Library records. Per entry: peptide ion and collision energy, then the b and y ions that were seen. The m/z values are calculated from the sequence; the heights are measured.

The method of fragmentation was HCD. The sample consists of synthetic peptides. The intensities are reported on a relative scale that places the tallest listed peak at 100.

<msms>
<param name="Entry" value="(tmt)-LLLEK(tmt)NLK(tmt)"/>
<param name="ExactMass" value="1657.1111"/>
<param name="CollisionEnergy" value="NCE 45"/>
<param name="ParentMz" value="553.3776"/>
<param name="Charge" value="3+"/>
<Mz>343.2543 376.2757 456.3383 480.8340 489.3598 528.3651 545.3552 569.4224 585.3865 601.8973 603.4027 641.9286 658.4393 698.4650 1089.7032</Mz>
<int>100 64 73 10 23 5 11 26 54 11 28 4 7 30 4</int>
<ann>"b1" "y1" "b2" "y4^2+" "y2" "b5^2+" "y5^2+" "b3" "b6^2+" "y6^2+" "y3" "b7^2+" "y7^2+" "b4" "y5"</ann>
</msms>

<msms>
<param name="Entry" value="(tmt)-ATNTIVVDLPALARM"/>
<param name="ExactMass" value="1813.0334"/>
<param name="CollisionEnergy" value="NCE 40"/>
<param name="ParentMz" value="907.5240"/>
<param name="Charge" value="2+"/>
<Mz>301.2073 377.1966 402.2550 490.2806 516.2979 617.3456 658.3705 730.4297 771.4545 829.4981 886.4815 928.5665 985.5499 1043.5934 1084.6183 1156.6775 1197.7024 1298.7501</Mz>
<int>28 3 16 3 18 39 16 32 100 22 6 5 4 28 7 3 4 4</int>
<ann>"b1" "y3" "b2" "y4" "b3" "b4" "y6" "b5" "y7" "b6" "y8" "b7" "y9" "b8" "y10" "b9" "y11" "y12"</ann>
</msms>

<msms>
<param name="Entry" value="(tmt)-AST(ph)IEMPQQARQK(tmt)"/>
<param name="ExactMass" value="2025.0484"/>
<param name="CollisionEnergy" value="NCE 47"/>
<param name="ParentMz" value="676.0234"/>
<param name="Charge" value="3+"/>
<Mz>301.2073 376.2757 388.2393 430.2692 504.3343 542.8249 608.3451 660.4354 672.8664 729.4084 811.3800 859.5311 942.4205 1084.6425 1215.6830 1344.7256 1457.8096</Mz>
<int>100 56 26 3 32 24 14 3 3 5 3 3 2 21 5 6 3</int>
<ann>"b1" "y1" "b2" "y5^2+" "y2" "y7^2+" "y8^2+" "y3" "y9^2+" "y10^2+" "b5" "y5" "b6" "y7" "y8" "y9" "y10"</ann>
</msms>

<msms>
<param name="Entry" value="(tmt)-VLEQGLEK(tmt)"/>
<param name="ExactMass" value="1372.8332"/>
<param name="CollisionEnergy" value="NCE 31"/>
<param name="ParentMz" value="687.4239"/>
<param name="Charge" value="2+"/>
<Mz>329.2386 376.2757 402.2448 442.3227 505.3183 571.3653 618.4024 675.4238 699.4238 756.4453 803.4824 869.5294 932.5250 998.5720 1045.6091</Mz>
<int>95 56 2 55 34 69 15 61 38 21 49 23 62 38 100</int>
<ann>"b1" "y1" "y5^2+" "b2" "y2" "b3" "y3" "y4" "b4" "b5" "y5" "b6" "y6" "b7" "y7"</ann>
</msms>

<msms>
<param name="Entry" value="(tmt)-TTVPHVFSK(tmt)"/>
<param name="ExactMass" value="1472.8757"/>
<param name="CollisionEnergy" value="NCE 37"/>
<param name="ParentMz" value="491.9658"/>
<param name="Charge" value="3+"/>
<Mz>331.2179 376.2757 383.2265 423.7554 432.2656 432.7607 463.3078 472.2818 531.3340 610.3762 628.3867 709.4446 765.4457 846.5035</Mz>
<int>2 16 25 1 19 3 27 3 100 56 7 22 5 3</int>
<ann>"b1" "y1" "b5^2+" "y5^2+" "b2" "b6^2+" "y2" "y6^2+" "b3" "y3" "b4" "y4" "b5" "y5"</ann>
</msms>

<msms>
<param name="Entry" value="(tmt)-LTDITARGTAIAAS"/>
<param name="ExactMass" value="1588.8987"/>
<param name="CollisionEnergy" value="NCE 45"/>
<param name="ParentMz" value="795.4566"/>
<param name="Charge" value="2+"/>
<Mz>106.0499 177.0870 248.1241 343.2543 361.2082 444.3019 500.8031 516.2958 529.3138 559.3289 579.8376 615.3562 671.8983 672.4130 707.4168 746.4155 773.4606 817.4526 844.4977 918.5003 1031.5844 1146.6113 1158.6680 1229.7051 1247.6591</Mz>
<int>5 6 1 35 11 13 5 2 2 100 7 7 4 38 3 3 30 5 13 3 17 3 2 2 4</int>
<ann>"y1" "y2" "y3" "b1" "y4" "b2" "b7^2+" "y11^2+" "b8^2+" "b3" "b9^2+" "b10^2+" "b11^2+" "b4" "b12^2+" "y8" "b5" "y9" "b6" "y10" "y11" "y12" "b9" "b10" "y13"</ann>
</msms>

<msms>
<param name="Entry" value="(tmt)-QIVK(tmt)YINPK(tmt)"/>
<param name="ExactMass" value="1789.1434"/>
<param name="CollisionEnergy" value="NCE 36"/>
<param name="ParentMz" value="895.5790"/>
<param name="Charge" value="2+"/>
<Mz>358.2288 376.2757 471.3128 473.3285 545.8549 570.3813 587.3714 602.3969 659.4184 660.4262 700.4555 716.9683 863.5188 927.6392 1090.7025 1203.7865 1220.7767 1317.8295 1319.8451 1432.9292</Mz>
<int>38 35 30 100 8 22 25 6 21 7 12 17 34 38 36 28 25 50 13 7</int>
<ann>"b1" "y1" "b2" "y2" "b5^2+" "b3" "y3" "b6^2+" "b7^2+" "y7^2+" "y4" "y8^2+" "y5" "b4" "b5" "b6" "y6" "b7" "y7" "y8"</ann>
</msms>

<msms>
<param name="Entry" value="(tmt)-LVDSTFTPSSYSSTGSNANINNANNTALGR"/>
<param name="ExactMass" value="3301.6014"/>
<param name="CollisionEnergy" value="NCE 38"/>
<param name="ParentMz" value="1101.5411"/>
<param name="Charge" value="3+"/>
<Mz>175.1190 232.1404 343.2543 345.2245 416.2616 442.3227 517.3093 557.3496 631.3522 644.3817 745.4293 816.4323 892.4977 930.4752 993.5454 1044.5181 1157.6022 1177.6302 1264.6622 1271.6451 1601.7897</Mz>
<int>28 56 33 33 22 22 17 78 22 33 61 22 67 22 100 50 17 11 11 17 6</int>
<ann>"y1" "y2" "b1" "y3" "y4" "b2" "y5" "b3" "y6" "b4" "b5" "y8" "b6" "y9" "b7" "y10" "y11" "b9" "b10" "y12" "b13"</ann>
</msms>

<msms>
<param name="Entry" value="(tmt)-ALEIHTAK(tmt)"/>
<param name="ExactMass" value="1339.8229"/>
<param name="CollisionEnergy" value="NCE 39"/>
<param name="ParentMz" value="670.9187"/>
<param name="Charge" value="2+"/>
<Mz>301.2073 343.2133 376.2757 414.2914 447.3128 543.3340 548.3605 656.4180 685.4194 793.4769 798.5035 894.5247 927.5461 965.5618 1040.6301</Mz>
<int>51 3 46 32 43 100 53 56 54 19 23 10 11 5 10</int>
<ann>"b1" "y4^2+" "y1" "b2" "y2" "b3" "y3" "b4" "y4" "b5" "y5" "b6" "y6" "b7" "y7"</ann>
</msms>

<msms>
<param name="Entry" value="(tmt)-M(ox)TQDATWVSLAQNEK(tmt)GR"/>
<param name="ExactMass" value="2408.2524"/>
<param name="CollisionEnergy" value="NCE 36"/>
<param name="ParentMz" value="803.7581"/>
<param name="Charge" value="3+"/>
<Mz>175.1190 232.1404 295.2028 359.7241 377.2056 416.7455 478.2533 480.7748 516.2934 572.8354 589.3983 606.3119 616.3514 665.8857 721.3388 758.9253 792.3759 809.4492 832.4838 844.9677 893.4236 902.4812 960.5424 966.5104 1017.0343 1031.5795 1079.5029 1118.0776 1144.6636 1231.6956 1330.7640 1516.8434</Mz>
<int>73 13 34 5 13 3 5 15 11 15 13 5 31 21 24 31 21 18 24 95 53 18 34 95 47 71 16 24 24 100 34 15</int>
<ann>"y1" "y2" "y3^2+" "y4^2+" "b1" "y5^2+" "b2" "y6^2+" "y7^2+" "y8^2+" "y3" "b3" "y9^2+" "y10^2+" "b4" "y11^2+" "b5" "y12^2+" "y5" "y13^2+" "b6" "y14^2+" "y6" "y15^2+" "y16^2+" "y7" "b7" "b16^2+" "y8" "y9" "y10" "y11"</ann>
</msms>

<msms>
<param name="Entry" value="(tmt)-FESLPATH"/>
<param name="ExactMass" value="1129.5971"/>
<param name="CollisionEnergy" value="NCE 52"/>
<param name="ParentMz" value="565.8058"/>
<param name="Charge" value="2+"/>
<Mz>156.0768 257.1244 328.1616 377.2386 506.2812 593.3132 706.3973</Mz>
<int>100 10 1 25 62 59 9</int>
<ann>"y1" "y2" "y3" "b1" "b2" "b3" "b4"</ann>
</msms>

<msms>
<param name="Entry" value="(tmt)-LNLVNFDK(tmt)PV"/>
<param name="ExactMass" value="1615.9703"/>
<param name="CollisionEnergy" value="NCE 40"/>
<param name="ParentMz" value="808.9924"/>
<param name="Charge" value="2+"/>
<Mz>215.1390 343.2543 457.2972 570.3813 572.3969 669.4497 687.4238 701.9266 783.4926 834.4922 930.5610 948.5352 1045.5880 1047.6036</Mz>
<int>26 23 19 24 100 43 13 11 35 19 14 22 62 12</int>
<ann>"y2" "b1" "b2" "b3" "y3" "b4" "y4" "b8^2+" "b5" "y5" "b6" "y6" "b7" "y7"</ann>
</msms>

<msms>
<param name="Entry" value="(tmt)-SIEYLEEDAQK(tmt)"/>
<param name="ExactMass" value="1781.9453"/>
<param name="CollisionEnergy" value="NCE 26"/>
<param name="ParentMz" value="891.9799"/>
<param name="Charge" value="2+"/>
<Mz>317.2022 376.2757 430.2863 504.3343 559.3289 575.3714 690.3984 722.3922 819.4410 835.4763 948.4836 964.5189 1061.5676 1093.5615 1208.5884 1224.6310 1279.6255 1353.6736 1407.6841 1466.7576</Mz>
<int>25 37 27 17 53 100 23 34 27 31 33 27 24 17 66 27 10 19 12 10</int>
<ann>"b1" "y1" "b2" "y2" "b3" "y3" "y4" "b4" "y5" "b5" "y6" "b6" "y7" "b7" "b8" "y8" "b9" "y9" "b10" "y10"</ann>
</msms>

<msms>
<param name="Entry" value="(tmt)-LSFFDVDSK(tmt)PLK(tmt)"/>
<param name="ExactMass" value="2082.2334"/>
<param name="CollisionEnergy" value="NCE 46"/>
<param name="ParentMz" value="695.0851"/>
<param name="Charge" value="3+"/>
<Mz>343.2543 376.2757 430.2863 472.3389 489.3598 515.8549 573.3683 577.3547 586.4125 622.9026 680.4160 724.4232 749.4213 753.9503 839.4501 938.5185 943.6705 1030.7025 1053.5454 1140.5775 1145.7294</Mz>
<int>52 67 56 4 15 22 2 24 100 3 1 11 1 1 51 5 1 2 17 4 1</int>
<ann>"b1" "y1" "b2" "y4^2+" "y2" "y5^2+" "y6^2+" "b3" "y3" "y7^2+" "y8^2+" "b4" "b9^2+" "y9^2+" "b5" "b6" "y4" "y5" "b7" "b8" "y6"</ann>
</msms>